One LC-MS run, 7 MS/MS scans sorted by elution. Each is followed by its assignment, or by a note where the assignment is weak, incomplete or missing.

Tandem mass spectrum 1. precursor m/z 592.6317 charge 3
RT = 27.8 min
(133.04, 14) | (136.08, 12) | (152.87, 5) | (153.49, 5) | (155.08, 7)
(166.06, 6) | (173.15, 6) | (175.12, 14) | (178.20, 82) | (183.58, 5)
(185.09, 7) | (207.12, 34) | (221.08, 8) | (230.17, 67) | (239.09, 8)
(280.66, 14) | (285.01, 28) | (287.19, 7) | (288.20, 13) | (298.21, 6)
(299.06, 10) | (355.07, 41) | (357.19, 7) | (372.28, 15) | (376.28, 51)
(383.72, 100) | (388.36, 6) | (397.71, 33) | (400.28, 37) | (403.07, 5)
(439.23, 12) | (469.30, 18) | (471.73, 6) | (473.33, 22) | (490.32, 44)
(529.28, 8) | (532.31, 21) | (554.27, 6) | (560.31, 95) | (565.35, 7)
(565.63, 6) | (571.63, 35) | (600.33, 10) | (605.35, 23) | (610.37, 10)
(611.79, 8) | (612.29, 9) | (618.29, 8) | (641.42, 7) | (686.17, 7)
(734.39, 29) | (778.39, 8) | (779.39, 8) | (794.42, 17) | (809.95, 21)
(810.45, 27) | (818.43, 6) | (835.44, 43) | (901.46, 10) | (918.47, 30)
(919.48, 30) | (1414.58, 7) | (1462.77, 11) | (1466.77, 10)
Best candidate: [TMT6plex]-GLC[Carbamidomethyl]PHM[Oxidation]TEDNK[TMT6plex]
Conf.: 99%
Runners-up: none found
Molecular formula: C68[13C]8H124N18[15N]2O24S2
Error: -0.9 ppm
Backbone bonds with an ion: 9 of 10
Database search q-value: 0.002
From protein: Protein disulfide-isomerase A3 (Pdia3, P27773)
Measured neutral mass: 1774.873 Da
Residues whose order the peaks leave open: P4-H5
Assignments:
(133.04, 14) = imm C(cam) | (136.08, 12) = unassigned | (152.87, 5) = unassigned | (153.49, 5) = unassigned | (155.08, 7) = unassigned
(166.06, 6) = unassigned | (173.15, 6) = unassigned | (175.12, 14) = unassigned | (178.20, 82) = unassigned | (183.58, 5) = unassigned
(185.09, 7) = unassigned | (207.12, 34) = unassigned | (221.08, 8) = unassigned | (230.17, 67) = tag ion | (239.09, 8) = unassigned
(280.66, 14) = unassigned | (285.01, 28) = unassigned | (287.19, 7) = b1 | (288.20, 13) = unassigned | (298.21, 6) = unassigned
(299.06, 10) = unassigned | (355.07, 41) = unassigned | (357.19, 7) = unassigned | (372.28, 15) = a2 | (376.28, 51) = y1
(383.72, 100) = unassigned | (388.36, 6) = unassigned | (397.71, 33) = b5++ | (400.28, 37) = b2 | (403.07, 5) = unassigned
(439.23, 12) = unassigned | (469.30, 18) = unassigned | (471.73, 6) = unassigned | (473.33, 22) = unassigned | (490.32, 44) = y2
(529.28, 8) = unassigned | (532.31, 21) = a3 | (554.27, 6) = unassigned | (560.31, 95) = b3 | (565.35, 7) = unassigned
(565.63, 6) = unassigned | (571.63, 35) = unassigned | (600.33, 10) = unassigned | (605.35, 23) = y3 | (610.37, 10) = unassigned
(611.79, 8) = unassigned | (612.29, 9) = unassigned | (618.29, 8) = unassigned | (641.42, 7) = unassigned | (686.17, 7) = unassigned
(734.39, 29) = y4 | (778.39, 8) = unassigned | (779.39, 8) = unassigned | (794.42, 17) = b5 | (809.95, 21) = unassigned
(810.45, 27) = unassigned | (818.43, 6) = unassigned | (835.44, 43) = y5 | (901.46, 10) = unassigned | (918.47, 30) = y6-CH4SO
(919.48, 30) = y6-CH4SO isotope | (1414.58, 7) = unassigned | (1462.77, 11) = unassigned | (1466.77, 10) = unassigned

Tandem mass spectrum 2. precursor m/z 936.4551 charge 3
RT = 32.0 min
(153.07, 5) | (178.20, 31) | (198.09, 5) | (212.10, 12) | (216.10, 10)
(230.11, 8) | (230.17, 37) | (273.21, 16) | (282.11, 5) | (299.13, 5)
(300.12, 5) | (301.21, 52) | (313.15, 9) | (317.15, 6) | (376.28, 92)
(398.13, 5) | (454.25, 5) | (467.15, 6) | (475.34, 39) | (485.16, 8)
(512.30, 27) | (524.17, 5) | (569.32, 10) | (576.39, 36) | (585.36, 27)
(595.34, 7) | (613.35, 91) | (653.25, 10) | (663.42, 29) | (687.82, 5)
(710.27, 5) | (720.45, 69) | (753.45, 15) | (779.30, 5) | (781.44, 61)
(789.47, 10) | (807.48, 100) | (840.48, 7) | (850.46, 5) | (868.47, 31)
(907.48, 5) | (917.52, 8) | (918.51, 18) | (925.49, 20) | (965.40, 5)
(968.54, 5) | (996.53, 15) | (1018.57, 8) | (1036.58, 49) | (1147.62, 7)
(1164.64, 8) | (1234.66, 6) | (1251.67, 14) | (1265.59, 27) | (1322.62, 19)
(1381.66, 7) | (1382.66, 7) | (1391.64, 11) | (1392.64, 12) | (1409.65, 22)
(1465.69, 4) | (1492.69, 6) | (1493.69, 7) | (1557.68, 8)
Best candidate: [TMT6plex]-APNTPASGAN[Ammonia-loss]GDGSM[Oxidation]SQTQSGSTVK[TMT6plex]
Conf.: 70%
Runners-up: none found
Measured neutral mass: 2806.343 Da
Assignments:
(153.07, 5) = unassigned | (178.20, 31) = unassigned | (198.09, 5) = internal-NT-H2O | (212.10, 12) = internal-PN | (216.10, 10) = internal-NT
(230.11, 8) = internal-QT | (230.17, 37) = tag ion | (273.21, 16) = a1 | (282.11, 5) = unassigned | (299.13, 5) = internal-SQT-H2O
(300.12, 5) = unassigned | (301.21, 52) = b1 | (313.15, 9) = internal-PNT | (317.15, 6) = internal-SQT | (376.28, 92) = y1
(398.13, 5) = unassigned | (454.25, 5) = unassigned | (467.15, 6) = unassigned | (475.34, 39) = y2 | (485.16, 8) = unassigned
(512.30, 27) = b3 | (524.17, 5) = unassigned | (569.32, 10) = unassigned | (576.39, 36) = y3 | (585.36, 27) = a4
(595.34, 7) = b4-H2O | (613.35, 91) = b4 | (653.25, 10) = unassigned | (663.42, 29) = y4 | (687.82, 5) = unassigned
(710.27, 5) = unassigned | (720.45, 69) = y5 | (753.45, 15) = a6 | (779.30, 5) = unassigned | (781.44, 61) = b6
(789.47, 10) = y6-H2O | (807.48, 100) = y6 | (840.48, 7) = a7 | (850.46, 5) = b7-H2O | (868.47, 31) = b7
(907.48, 5) = b8-H2O | (917.52, 8) = y7-H2O | (918.51, 18) = y7-NH3 | (925.49, 20) = b8 | (965.40, 5) = unassigned
(968.54, 5) = a9 | (996.53, 15) = b9 | (1018.57, 8) = y8-H2O | (1036.58, 49) = y8 | (1147.62, 7) = y9-NH3
(1164.64, 8) = y9 | (1234.66, 6) = y10-NH3 | (1251.67, 14) = y10 | (1265.59, 27) = b12 | (1322.62, 19) = b13
(1381.66, 7) = a14 | (1382.66, 7) = a14 isotope | (1391.64, 11) = b14-H2O | (1392.64, 12) = b14-H2O isotope | (1409.65, 22) = b14
(1465.69, 4) = unassigned | (1492.69, 6) = b15-CH4SO | (1493.69, 7) = b15-CH4SO isotope | (1557.68, 8) = unassigned

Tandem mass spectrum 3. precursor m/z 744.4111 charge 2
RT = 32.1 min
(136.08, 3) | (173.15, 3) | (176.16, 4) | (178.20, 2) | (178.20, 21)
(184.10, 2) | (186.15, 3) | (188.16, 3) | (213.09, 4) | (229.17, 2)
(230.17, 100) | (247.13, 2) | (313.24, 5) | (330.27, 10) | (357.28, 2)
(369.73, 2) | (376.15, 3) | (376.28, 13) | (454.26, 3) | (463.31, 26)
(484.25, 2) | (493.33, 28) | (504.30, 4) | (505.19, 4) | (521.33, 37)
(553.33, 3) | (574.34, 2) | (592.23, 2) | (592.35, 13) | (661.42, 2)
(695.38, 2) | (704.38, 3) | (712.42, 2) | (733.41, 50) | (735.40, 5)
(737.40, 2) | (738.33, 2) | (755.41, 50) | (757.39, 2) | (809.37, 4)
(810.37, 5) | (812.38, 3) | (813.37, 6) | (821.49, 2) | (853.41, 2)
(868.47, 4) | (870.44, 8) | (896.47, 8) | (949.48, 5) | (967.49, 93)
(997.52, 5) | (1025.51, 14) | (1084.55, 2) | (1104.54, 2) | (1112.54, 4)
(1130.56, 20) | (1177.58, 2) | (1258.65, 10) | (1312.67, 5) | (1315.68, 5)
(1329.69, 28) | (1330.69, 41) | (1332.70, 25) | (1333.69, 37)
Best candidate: K[TMT6plex]YPDYESK[TMT6plex]
Conf.: 55%
Runners-up: [TMT6plex]-KYPDYESK[TMT6plex] (confidence 40%)
Positional isomers that this scan does not fully resolve.
From protein: Hypoxia up-regulated protein 1 (Hyou1, Q9JKR6)
Measured neutral mass: 1486.808 Da
Assignments for the leading candidate:
(136.08, 3) = imm Y | (173.15, 3) = unassigned | (176.16, 4) = unassigned | (178.20, 2) = unassigned | (178.20, 21) = unassigned
(184.10, 2) = unassigned | (186.15, 3) = unassigned | (188.16, 3) = unassigned | (213.09, 4) = internal-PD | (229.17, 2) = unassigned
(230.17, 100) = tag ion | (247.13, 2) = unassigned | (313.24, 5) = unassigned | (330.27, 10) = a1 | (357.28, 2) = unassigned
(369.73, 2) = unassigned | (376.15, 3) = internal-YPD | (376.28, 13) = y1 | (454.26, 3) = unassigned | (463.31, 26) = y2
(484.25, 2) = y6++ | (493.33, 28) = a2 | (504.30, 4) = b2-NH3 | (505.19, 4) = internal-PDYE | (521.33, 37) = b2
(553.33, 3) = unassigned | (574.34, 2) = y3-H2O | (592.23, 2) = unassigned | (592.35, 13) = y3 | (661.42, 2) = unassigned
(695.38, 2) = unassigned | (704.38, 3) = unassigned | (712.42, 2) = unassigned | (733.41, 50) = b4 | (735.40, 5) = parent-H2O++
(737.40, 2) = y4-H2O | (738.33, 2) = unassigned | (755.41, 50) = y4 | (757.39, 2) = unassigned | (809.37, 4) = unassigned
(810.37, 5) = unassigned | (812.38, 3) = unassigned | (813.37, 6) = unassigned | (821.49, 2) = unassigned | (853.41, 2) = y5-NH3
(868.47, 4) = a5 | (870.44, 8) = y5 | (896.47, 8) = b5 | (949.48, 5) = y6-H2O | (967.49, 93) = y6
(997.52, 5) = a6 | (1025.51, 14) = b6 | (1084.55, 2) = a7 | (1104.54, 2) = unassigned | (1112.54, 4) = b7
(1130.56, 20) = y7 | (1177.58, 2) = unassigned | (1258.65, 10) = unassigned | (1312.67, 5) = unassigned | (1315.68, 5) = unassigned
(1329.69, 28) = unassigned | (1330.69, 41) = unassigned | (1332.70, 25) = unassigned | (1333.69, 37) = unassigned

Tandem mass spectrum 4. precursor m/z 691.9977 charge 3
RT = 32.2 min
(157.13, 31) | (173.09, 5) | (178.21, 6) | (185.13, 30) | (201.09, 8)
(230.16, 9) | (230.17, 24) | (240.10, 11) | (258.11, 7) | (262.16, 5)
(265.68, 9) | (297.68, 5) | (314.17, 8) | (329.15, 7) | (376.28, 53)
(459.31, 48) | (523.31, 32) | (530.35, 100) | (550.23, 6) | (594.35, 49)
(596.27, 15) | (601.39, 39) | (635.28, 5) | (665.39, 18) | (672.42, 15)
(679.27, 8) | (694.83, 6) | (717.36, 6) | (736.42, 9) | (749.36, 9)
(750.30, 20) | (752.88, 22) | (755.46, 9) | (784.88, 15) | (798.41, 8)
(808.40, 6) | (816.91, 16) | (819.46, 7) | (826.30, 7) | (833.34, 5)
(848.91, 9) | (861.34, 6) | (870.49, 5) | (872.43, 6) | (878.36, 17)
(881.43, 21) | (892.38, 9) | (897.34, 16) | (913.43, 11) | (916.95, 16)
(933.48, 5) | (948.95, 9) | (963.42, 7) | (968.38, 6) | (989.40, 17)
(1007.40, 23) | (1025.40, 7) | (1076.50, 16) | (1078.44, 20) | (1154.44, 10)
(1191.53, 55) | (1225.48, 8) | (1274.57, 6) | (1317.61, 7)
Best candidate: LAEQAERYDDMASAM[Oxidation]K[TMT6plex]
Conf.: 90%
Runners-up: LAEQAERYDDM[Oxidation]ASAMK[TMT6plex] (confidence 5%)
Positional isomers that this scan does not fully resolve.
Molecular formula: C83[13C]4H141N22[15N]O31S2
Error: +0.1 ppm
Backbone bonds with an ion: 8 of 15
From protein: 14-3-3 protein eta (Ywhah, P68510)
Measured neutral mass: 2072.971 Da
Residues whose order the peaks leave open: L1-A2, Q4-R7, Y8-D9, M11-S13
Assignments for the leading candidate:
(157.13, 31) = a2 | (173.09, 5) = unassigned | (178.21, 6) = unassigned | (185.13, 30) = b2 | (201.09, 8) = unassigned
(230.16, 9) = y2-CH4SO++ | (230.17, 24) = tag ion | (240.10, 11) = unassigned | (258.11, 7) = unassigned | (262.16, 5) = y2++
(265.68, 9) = y3-CH4SO++ | (297.68, 5) = y3++ | (314.17, 8) = b3 | (329.15, 7) = internal-AEQ | (376.28, 53) = y1
(459.31, 48) = y2-CH4SO | (523.31, 32) = y2 | (530.35, 100) = y3-CH4SO | (550.23, 6) = internal-RYDD | (594.35, 49) = y3
(596.27, 15) = b10++ | (601.39, 39) = unassigned | (635.28, 5) = unassigned | (665.39, 18) = unassigned | (672.42, 15) = unassigned
(679.27, 8) = unassigned | (694.83, 6) = unassigned | (717.36, 6) = unassigned | (736.42, 9) = unassigned | (749.36, 9) = unassigned
(750.30, 20) = unassigned | (752.88, 22) = unassigned | (755.46, 9) = unassigned | (784.88, 15) = unassigned | (798.41, 8) = b7
(808.40, 6) = unassigned | (816.91, 16) = unassigned | (819.46, 7) = y6-CH4SO | (826.30, 7) = unassigned | (833.34, 5) = unassigned
(848.91, 9) = unassigned | (861.34, 6) = unassigned | (870.49, 5) = unassigned | (872.43, 6) = unassigned | (878.36, 17) = unassigned
(881.43, 21) = unassigned | (892.38, 9) = unassigned | (897.34, 16) = unassigned | (913.43, 11) = unassigned | (916.95, 16) = unassigned
(933.48, 5) = unassigned | (948.95, 9) = unassigned | (963.42, 7) = unassigned | (968.38, 6) = unassigned | (989.40, 17) = unassigned
(1007.40, 23) = unassigned | (1025.40, 7) = unassigned | (1076.50, 16) = b9 | (1078.44, 20) = unassigned | (1154.44, 10) = unassigned
(1191.53, 55) = b10 | (1225.48, 8) = unassigned | (1274.57, 6) = unassigned | (1317.61, 7) = unassigned

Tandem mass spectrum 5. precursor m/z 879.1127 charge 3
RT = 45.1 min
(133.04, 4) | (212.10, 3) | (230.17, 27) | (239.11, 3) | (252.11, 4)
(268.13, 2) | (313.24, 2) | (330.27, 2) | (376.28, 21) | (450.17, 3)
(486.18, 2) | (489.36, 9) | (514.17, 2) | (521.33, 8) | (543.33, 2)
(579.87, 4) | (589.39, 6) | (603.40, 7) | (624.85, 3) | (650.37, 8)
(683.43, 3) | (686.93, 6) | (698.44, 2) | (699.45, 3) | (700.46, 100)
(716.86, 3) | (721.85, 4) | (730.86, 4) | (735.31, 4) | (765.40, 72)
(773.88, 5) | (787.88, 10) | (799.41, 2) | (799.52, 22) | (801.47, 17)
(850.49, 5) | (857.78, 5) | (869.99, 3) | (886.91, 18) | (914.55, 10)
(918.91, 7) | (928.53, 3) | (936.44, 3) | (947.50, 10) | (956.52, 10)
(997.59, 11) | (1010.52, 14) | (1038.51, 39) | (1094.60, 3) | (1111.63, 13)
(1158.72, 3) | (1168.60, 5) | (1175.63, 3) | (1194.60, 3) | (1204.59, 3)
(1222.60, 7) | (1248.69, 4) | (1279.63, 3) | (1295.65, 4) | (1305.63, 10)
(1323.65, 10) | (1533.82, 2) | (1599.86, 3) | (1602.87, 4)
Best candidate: K[TMT6plex]YEDIC[Carbamidomethyl]PSTHNM[Oxidation]DVPNIK[TMT6plex]
Conf.: 75%
Runners-up: [TMT6plex]-KYEDIC[Carbamidomethyl]PSTHNM[Oxidation]DVPNIK[TMT6plex] (confidence 25%)
Positional isomers that this scan does not fully resolve.
Measured neutral mass: 2634.316 Da
Assignments for the leading candidate:
(133.04, 4) = imm C(cam) | (212.10, 3) = internal-PN | (230.17, 27) = tag ion | (239.11, 3) = internal-TH | (252.11, 4) = internal-HN
(268.13, 2) = unassigned | (313.24, 2) = unassigned | (330.27, 2) = a1 | (376.28, 21) = y1 | (450.17, 3) = unassigned
(486.18, 2) = unassigned | (489.36, 9) = y2 | (514.17, 2) = internal-HNM[Oxidation]D | (521.33, 8) = b2 | (543.33, 2) = unassigned
(579.87, 4) = unassigned | (589.39, 6) = unassigned | (603.40, 7) = y3 | (624.85, 3) = unassigned | (650.37, 8) = b3
(683.43, 3) = y4-NH3 | (686.93, 6) = unassigned | (698.44, 2) = unassigned | (699.45, 3) = unassigned | (700.46, 100) = y4
(716.86, 3) = unassigned | (721.85, 4) = b10-H2O++ | (730.86, 4) = b10++ | (735.31, 4) = unassigned | (765.40, 72) = b4
(773.88, 5) = unassigned | (787.88, 10) = b11++ | (799.41, 2) = y12++ | (799.52, 22) = y5 | (801.47, 17) = unassigned
(850.49, 5) = unassigned | (857.78, 5) = parent-CH4SO+++ | (869.99, 3) = unassigned | (886.91, 18) = unassigned | (914.55, 10) = y6
(918.91, 7) = b13++ | (928.53, 3) = unassigned | (936.44, 3) = unassigned | (947.50, 10) = unassigned | (956.52, 10) = unassigned
(997.59, 11) = y7-CH4SO | (1010.52, 14) = a6 | (1038.51, 39) = b6 | (1094.60, 3) = unassigned | (1111.63, 13) = y8-CH4SO
(1158.72, 3) = unassigned | (1168.60, 5) = unassigned | (1175.63, 3) = y8 | (1194.60, 3) = a8 | (1204.59, 3) = b8-H2O
(1222.60, 7) = b8 | (1248.69, 4) = y9-CH4SO | (1279.63, 3) = unassigned | (1295.65, 4) = a9 | (1305.63, 10) = b9-H2O
(1323.65, 10) = b9 | (1533.82, 2) = y12-CH4SO | (1599.86, 3) = unassigned | (1602.87, 4) = unassigned

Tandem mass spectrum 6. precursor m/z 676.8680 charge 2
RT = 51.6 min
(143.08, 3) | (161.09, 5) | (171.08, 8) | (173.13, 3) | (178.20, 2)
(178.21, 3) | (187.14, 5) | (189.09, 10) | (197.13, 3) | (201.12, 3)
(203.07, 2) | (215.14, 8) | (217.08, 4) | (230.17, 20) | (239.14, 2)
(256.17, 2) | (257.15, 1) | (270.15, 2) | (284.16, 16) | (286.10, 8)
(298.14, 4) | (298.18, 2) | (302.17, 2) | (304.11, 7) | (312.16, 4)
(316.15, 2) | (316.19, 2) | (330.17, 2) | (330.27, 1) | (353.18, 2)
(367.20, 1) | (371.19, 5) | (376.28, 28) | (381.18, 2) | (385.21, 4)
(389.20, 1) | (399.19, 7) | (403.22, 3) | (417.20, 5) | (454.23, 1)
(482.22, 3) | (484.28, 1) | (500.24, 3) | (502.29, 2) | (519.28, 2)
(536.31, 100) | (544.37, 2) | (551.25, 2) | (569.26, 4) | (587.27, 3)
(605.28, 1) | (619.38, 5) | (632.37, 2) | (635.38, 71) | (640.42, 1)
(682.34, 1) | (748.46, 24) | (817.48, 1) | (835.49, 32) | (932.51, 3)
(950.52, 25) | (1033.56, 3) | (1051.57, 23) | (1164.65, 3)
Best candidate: STLTDSLVC[Carbamidomethyl]K[TMT6plex]
Conf.: 99%
Runners-up: none found
Molecular formula: C54[13C]4H102N13[15N]O20S
Error: -0.4 ppm
Backbone bonds with an ion: 8 of 9
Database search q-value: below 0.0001
From protein: Elongation factor 2 (Eef2, P58252)
Measured neutral mass: 1351.721 Da
Residues whose order the peaks leave open: S1-T2
Assignments:
(143.08, 3) = unassigned | (161.09, 5) = a2 | (171.08, 8) = b2-H2O | (173.13, 3) = internal-SL-CO | (178.20, 2) = unassigned
(178.21, 3) = unassigned | (187.14, 5) = internal-TL-CO | (189.09, 10) = b2 | (197.13, 3) = internal-TL-H2O | (201.12, 3) = internal-SL
(203.07, 2) = internal-DS | (215.14, 8) = internal-TL | (217.08, 4) = internal-TD | (230.17, 20) = tag ion | (239.14, 2) = unassigned
(256.17, 2) = unassigned | (257.15, 1) = unassigned | (270.15, 2) = unassigned | (284.16, 16) = b3-H2O | (286.10, 8) = internal-TDS-H2O
(298.14, 4) = internal-DSL-H2O | (298.18, 2) = internal-TLT-H2O | (302.17, 2) = b3 | (304.11, 7) = internal-TDS | (312.16, 4) = internal-LTD-H2O
(316.15, 2) = internal-DSL | (316.19, 2) = internal-TLT | (330.17, 2) = internal-LTD | (330.27, 1) = unassigned | (353.18, 2) = unassigned
(367.20, 1) = unassigned | (371.19, 5) = unassigned | (376.28, 28) = y1 | (381.18, 2) = unassigned | (385.21, 4) = b4-H2O
(389.20, 1) = unassigned | (399.19, 7) = unassigned | (403.22, 3) = b4 | (417.20, 5) = internal-LTDS | (454.23, 1) = unassigned
(482.22, 3) = unassigned | (484.28, 1) = unassigned | (500.24, 3) = b5-H2O | (502.29, 2) = unassigned | (519.28, 2) = y2-NH3
(536.31, 100) = y2 | (544.37, 2) = unassigned | (551.25, 2) = unassigned | (569.26, 4) = unassigned | (587.27, 3) = b6-H2O
(605.28, 1) = b6 | (619.38, 5) = unassigned | (632.37, 2) = unassigned | (635.38, 71) = y3 | (640.42, 1) = unassigned
(682.34, 1) = unassigned | (748.46, 24) = y4 | (817.48, 1) = y5-H2O | (835.49, 32) = y5 | (932.51, 3) = y6-H2O
(950.52, 25) = y6 | (1033.56, 3) = y7-H2O | (1051.57, 23) = y7 | (1164.65, 3) = y8

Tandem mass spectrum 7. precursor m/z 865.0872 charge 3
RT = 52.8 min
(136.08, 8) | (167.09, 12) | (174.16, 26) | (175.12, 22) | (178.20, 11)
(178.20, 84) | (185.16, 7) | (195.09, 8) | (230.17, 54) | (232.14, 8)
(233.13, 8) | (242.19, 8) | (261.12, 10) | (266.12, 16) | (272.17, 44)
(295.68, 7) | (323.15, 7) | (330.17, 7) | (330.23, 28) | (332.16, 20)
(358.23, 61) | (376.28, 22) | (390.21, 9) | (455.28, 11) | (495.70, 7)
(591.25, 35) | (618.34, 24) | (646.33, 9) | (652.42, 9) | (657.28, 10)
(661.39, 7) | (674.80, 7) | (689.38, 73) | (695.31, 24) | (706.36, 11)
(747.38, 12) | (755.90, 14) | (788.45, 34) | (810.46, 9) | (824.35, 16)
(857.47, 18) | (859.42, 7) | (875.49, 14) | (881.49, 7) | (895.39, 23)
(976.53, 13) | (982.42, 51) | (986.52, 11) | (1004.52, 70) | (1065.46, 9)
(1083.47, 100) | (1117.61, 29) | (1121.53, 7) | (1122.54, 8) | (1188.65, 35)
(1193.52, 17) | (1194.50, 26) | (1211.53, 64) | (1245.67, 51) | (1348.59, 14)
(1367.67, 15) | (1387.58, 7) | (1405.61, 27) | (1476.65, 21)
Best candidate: [TMT6plex]-QPYAVSELAGHQTSAESW[Dioxidation]GTGR
Conf.: 90%
Runners-up: none found
Molecular formula: C108[13C]4H170N31[15N]O39
Error: -0.4 ppm
Backbone bonds with an ion: 19 of 21
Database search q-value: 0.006
From protein: Large ribosomal subunit protein uL4 (Rpl4, Q9D8E6)
Measured neutral mass: 2592.240 Da
Residues whose order the peaks leave open: S17-W18, G19-T20
Assignments:
(136.08, 8) = imm Y | (167.09, 12) = internal-GH-CO | (174.16, 26) = unassigned | (175.12, 22) = y1 | (178.20, 11) = unassigned
(178.20, 84) = unassigned | (185.16, 7) = unassigned | (195.09, 8) = internal-GH | (230.17, 54) = tag ion | (232.14, 8) = y2
(233.13, 8) = internal-PY-CO | (242.19, 8) = unassigned | (261.12, 10) = internal-PY | (266.12, 16) = internal-HQ | (272.17, 44) = unassigned
(295.68, 7) = unassigned | (323.15, 7) = internal-GHQ | (330.17, 7) = internal-SEL | (330.23, 28) = a1 | (332.16, 20) = internal-PYA
(358.23, 61) = b1 | (376.28, 22) = unassigned | (390.21, 9) = y4 | (455.28, 11) = b2 | (495.70, 7) = unassigned
(591.25, 35) = y5-NH3 | (618.34, 24) = b3 | (646.33, 9) = unassigned | (652.42, 9) = unassigned | (657.28, 10) = unassigned
(661.39, 7) = a4 | (674.80, 7) = y12++ | (689.38, 73) = b4 | (695.31, 24) = y6 | (706.36, 11) = unassigned
(747.38, 12) = unassigned | (755.90, 14) = b12++ | (788.45, 34) = b5 | (810.46, 9) = unassigned | (824.35, 16) = y7
(857.47, 18) = b6-H2O | (859.42, 7) = parent-NH3+++ | (875.49, 14) = b6 | (881.49, 7) = unassigned | (895.39, 23) = y8
(976.53, 13) = a7 | (982.42, 51) = y9 | (986.52, 11) = b7-H2O | (1004.52, 70) = b7 | (1065.46, 9) = y10-H2O
(1083.47, 100) = y10 | (1117.61, 29) = b8 | (1121.53, 7) = unassigned | (1122.54, 8) = unassigned | (1188.65, 35) = b9
(1193.52, 17) = y11-H2O | (1194.50, 26) = y11-NH3 | (1211.53, 64) = y11 | (1245.67, 51) = b10 | (1348.59, 14) = y12
(1367.67, 15) = unassigned | (1387.58, 7) = unassigned | (1405.61, 27) = y13 | (1476.65, 21) = y14

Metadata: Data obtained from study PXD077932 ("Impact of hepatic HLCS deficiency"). Taxonomy: Mus musculus. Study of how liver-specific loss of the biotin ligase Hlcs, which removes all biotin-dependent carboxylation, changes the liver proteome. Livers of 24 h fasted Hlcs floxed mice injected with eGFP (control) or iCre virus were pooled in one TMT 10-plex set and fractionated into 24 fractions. Experimental condition: run type: fraction series; material: liver; genotype: Hlcs floxed; time: 24 h fasted; tmt mix: eGFP-injected control and iCre-injected Hlcs liver knockout; fraction: 15. The digesting enzyme was trypsin. Instrument: Orbitrap Fusion Lumos, HCD.